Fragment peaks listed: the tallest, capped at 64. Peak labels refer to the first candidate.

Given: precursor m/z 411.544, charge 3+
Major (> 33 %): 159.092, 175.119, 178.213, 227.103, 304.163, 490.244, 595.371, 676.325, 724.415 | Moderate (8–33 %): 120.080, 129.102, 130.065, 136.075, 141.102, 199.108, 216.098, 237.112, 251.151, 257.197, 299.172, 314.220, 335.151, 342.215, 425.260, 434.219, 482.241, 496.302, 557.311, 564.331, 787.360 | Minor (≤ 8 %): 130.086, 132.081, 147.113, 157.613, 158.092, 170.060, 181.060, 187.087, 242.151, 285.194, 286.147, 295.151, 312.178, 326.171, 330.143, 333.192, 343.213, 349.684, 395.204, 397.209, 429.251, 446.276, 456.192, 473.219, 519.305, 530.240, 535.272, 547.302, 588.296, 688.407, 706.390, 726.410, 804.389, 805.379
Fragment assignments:
y1-NH3: 158.09
Imm-W: 159.09
y1: 175.12
internal-SQ: 216.10
y3-NH3++: 237.11
y2-H2O: 286.15
y2: 304.16
a2: 314.22
b2: 342.22
b3: 429.25
y3-NH3: 473.22
y3: 490.24
b4: 557.31
y4: 676.33
y5-NH3: 787.36
y5: 804.39
Putative IDs:
  K[+114.0429]VSQWWER, probability 99%
Modifications: a diglycine remnant of ubiquitin on K1; Formula: C56H81N17O15; Bond coverage: 6 of 7; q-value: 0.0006; Protein: Very-long-chain (3R)-3-hydroxyacyl-CoA dehydratase 3 (HACD3, Q9P035); Residues the ladder does not order: K1-V2

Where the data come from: Sample: Homo sapiens. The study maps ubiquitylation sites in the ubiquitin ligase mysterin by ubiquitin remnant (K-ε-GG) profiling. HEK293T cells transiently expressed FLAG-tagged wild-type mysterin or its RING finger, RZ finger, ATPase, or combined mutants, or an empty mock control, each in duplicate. Experimental condition: strain: HEK293T; material: cells; genotype: mysterin RING finger mutant (H4014N) overexpression; extract: K-ε-GG ubiquitin remnant peptide enrichment. The peptides result from digestion with trypsin. How were the spectra acquired? On Orbitrap Fusion Lumos, using HCD.